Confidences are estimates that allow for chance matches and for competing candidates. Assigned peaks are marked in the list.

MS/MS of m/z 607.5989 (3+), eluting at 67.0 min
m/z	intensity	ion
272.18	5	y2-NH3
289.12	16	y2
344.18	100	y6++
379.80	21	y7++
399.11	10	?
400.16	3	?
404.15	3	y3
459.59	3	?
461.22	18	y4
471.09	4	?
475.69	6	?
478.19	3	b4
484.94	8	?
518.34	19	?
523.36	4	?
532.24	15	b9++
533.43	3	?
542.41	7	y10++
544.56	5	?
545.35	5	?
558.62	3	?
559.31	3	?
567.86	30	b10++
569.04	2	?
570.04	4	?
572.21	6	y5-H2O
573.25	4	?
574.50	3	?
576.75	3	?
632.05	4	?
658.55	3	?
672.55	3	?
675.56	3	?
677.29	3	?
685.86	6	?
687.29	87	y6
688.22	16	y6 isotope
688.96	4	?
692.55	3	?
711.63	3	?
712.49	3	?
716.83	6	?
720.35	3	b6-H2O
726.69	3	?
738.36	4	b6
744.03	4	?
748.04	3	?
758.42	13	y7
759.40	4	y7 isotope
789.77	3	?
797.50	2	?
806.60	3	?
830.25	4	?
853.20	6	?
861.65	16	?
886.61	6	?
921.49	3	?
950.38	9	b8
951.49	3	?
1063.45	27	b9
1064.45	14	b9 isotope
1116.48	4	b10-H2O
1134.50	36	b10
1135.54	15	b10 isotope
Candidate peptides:
* FGSWMT[+27.9949]DPLAPEGDNR	40%
* [+27.9949]-FGSWMTDPLAPEGDNR	40%
* FGS[+27.9949]WMTDPLAPEGDNR	10%
* something else	10%

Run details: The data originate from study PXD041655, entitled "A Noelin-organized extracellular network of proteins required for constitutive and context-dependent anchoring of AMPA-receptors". Organisms in this study: Mus musculus and Rattus norvegicus. The digest was prepared with trypsin. Dissociation method: CID. Fragment masses are of low resolution, good to about 0.5 m/z.